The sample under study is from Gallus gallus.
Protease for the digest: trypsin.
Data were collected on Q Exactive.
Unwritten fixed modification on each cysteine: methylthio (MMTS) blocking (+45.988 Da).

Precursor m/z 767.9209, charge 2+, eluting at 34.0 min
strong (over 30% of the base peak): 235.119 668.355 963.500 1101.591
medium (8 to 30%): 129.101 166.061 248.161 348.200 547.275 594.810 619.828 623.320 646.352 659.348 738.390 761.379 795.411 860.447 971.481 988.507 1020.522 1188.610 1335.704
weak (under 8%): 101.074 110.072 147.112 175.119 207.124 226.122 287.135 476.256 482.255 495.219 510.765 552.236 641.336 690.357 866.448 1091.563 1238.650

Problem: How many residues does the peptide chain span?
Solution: It has 15 residues.

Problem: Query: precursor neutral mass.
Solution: (m/z − 1.00728) × 2 = 1533.827 Da.

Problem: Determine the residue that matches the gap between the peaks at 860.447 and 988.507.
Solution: Peak-to-peak difference 128.060; matches glutamine (Q), residue mass 128.059.

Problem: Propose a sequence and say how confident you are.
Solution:
1. AKPHIQVDVGGGQTK: 99%

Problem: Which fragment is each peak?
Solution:
110.072: imm. H
129.101: y1-H2O
147.112: y1
207.124: internal PH-CO
235.119: internal PH
248.161: y2
287.135: internal GQT
348.200: internal PHI
619.828: y12^2
646.352: y7
659.348: y13-H2O^2
668.355: y13^2
690.357: internal PHIQVD
761.379: y8
860.447: y9
971.481: y10-NH3
988.507: y10
1101.591: y11
1238.650: y12
1335.704: y13

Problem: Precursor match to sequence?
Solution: Theoretical m/z 767.9204; mass error +0.6 ppm.